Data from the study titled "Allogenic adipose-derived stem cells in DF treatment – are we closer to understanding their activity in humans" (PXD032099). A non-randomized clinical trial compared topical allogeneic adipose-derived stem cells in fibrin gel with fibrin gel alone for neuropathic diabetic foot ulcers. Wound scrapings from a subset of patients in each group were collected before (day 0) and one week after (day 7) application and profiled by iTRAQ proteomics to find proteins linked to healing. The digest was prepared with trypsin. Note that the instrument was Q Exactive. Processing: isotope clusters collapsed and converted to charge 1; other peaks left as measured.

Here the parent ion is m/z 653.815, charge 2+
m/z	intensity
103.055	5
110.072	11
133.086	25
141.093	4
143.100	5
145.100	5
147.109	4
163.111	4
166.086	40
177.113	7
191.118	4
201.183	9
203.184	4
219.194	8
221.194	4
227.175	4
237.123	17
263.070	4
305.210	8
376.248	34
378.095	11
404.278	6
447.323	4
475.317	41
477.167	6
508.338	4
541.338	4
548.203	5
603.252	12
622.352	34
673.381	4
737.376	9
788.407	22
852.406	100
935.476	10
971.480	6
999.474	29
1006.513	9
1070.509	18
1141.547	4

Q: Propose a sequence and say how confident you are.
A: (+304.21)-AVM(+15.99)DDFAAF
Chance of being right: 99%

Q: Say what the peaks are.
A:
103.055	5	n/a
110.072	11	n/a
133.086	25	n/a
141.093	4	n/a
143.100	5	n/a
145.100	5	n/a
147.109	4	n/a
163.111	4	n/a
166.086	40	y1
177.113	7	n/a
191.118	4	n/a
201.183	9	n/a
203.184	4	n/a
219.194	8	n/a
221.194	4	n/a
227.175	4	n/a
237.123	17	y2
263.070	4	internal M(+15.99)D
305.210	8	whole tag
376.248	34	b1
378.095	11	internal M(+15.99)DD
404.278	6	n/a
447.323	4	a2
475.317	41	b2
477.167	6	internal VM(+15.99)DD
508.338	4	n/a
541.338	4	n/a
548.203	5	n/a
603.252	12	n/a
622.352	34	b3
673.381	4	b4-CH4SO
737.376	9	b4
788.407	22	b5-CH4SO
852.406	100	b5
935.476	10	b6-CH4SO
971.480	6	a6
999.474	29	b6
1006.513	9	b7-CH4SO
1070.509	18	b7
1141.547	4	b8

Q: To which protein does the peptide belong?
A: Albumin (ALB, P02768), residues 570 to 578.

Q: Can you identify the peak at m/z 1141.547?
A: m/z 1141.547 is b8: the first 8 residues (AVMDDFAA), charge 1+.

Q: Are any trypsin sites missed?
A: No missed cleavages.

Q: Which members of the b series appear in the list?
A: b1, b2, b3, b4, b5, b6, b7 and b8.